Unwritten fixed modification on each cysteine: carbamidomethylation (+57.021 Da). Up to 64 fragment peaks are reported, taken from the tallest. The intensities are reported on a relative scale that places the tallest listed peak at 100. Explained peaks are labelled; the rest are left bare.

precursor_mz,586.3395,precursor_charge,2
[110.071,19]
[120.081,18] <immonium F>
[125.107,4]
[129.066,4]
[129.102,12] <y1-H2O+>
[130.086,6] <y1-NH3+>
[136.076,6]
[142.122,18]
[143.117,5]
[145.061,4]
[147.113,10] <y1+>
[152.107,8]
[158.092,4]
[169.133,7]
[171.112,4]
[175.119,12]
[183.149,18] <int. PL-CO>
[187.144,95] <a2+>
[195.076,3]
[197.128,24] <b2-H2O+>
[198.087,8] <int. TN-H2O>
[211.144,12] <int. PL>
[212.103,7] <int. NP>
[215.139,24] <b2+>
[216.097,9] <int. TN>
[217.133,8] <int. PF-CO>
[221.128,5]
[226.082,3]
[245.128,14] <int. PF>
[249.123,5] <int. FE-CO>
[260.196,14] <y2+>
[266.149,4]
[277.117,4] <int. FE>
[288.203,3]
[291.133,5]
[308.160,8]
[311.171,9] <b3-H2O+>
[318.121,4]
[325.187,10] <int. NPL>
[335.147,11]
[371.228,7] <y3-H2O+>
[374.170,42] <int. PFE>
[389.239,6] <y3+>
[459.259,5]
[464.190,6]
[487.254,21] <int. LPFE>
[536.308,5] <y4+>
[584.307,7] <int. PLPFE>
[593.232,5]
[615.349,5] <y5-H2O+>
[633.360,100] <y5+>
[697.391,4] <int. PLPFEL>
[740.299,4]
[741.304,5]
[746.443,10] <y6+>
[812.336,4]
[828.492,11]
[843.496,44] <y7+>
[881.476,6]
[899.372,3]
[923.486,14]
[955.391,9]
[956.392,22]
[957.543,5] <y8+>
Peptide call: LTNPLPFELK
Reliability: 99%
Monoisotopic mass: 1170.6649 Da
Precursor error: -0.4 ppm
Bond coverage: 8 of 9
Precursor neutral mass: 1170.664 Da

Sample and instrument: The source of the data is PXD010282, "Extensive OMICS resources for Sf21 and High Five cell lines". The study covers Spodoptera frugiperda and Trichoplusia ni. The sample: strain: Sf21; material: cells; extract: tryptic peptides, high pH reversed-phase prefractionated; method: MaxQuant Andromeda peak list, HCD FTMS. The digest was prepared with trypsin. Fragment m/z values are singly charged equivalents where a charge could be assigned, and as recorded otherwise.